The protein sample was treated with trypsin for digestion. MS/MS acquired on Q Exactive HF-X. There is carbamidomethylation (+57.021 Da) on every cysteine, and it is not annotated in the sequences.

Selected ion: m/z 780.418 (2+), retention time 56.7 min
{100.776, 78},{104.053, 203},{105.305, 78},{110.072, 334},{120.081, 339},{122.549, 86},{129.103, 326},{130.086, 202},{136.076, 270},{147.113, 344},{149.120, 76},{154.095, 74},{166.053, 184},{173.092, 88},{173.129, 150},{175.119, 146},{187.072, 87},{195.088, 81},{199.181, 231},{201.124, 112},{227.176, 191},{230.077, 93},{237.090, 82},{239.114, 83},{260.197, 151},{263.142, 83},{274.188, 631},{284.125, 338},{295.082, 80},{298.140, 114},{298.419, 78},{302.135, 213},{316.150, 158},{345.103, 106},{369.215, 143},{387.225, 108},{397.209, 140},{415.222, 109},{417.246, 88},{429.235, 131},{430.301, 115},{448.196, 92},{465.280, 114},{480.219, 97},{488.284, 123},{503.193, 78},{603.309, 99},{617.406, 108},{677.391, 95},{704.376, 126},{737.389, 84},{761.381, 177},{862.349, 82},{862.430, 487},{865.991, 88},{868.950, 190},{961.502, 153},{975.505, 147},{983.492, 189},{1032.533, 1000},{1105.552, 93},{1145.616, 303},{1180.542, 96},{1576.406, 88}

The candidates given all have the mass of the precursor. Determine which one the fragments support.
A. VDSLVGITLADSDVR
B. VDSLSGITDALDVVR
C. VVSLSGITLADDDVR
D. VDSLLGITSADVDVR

Answer: D

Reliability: confident, 99%
Fragment annotation:
y1	175.119
y2	274.188
b3-H2O	284.125
internal DSL-H2O	298.140
b3	302.135
internal DSL	316.150
a4	387.225
b4-H2O	397.209
b4	415.222
internal DSLL	429.235
y4	488.284
y5	603.309
y7	761.381
y8	862.430
y9	975.505
y10	1032.533
y11	1145.616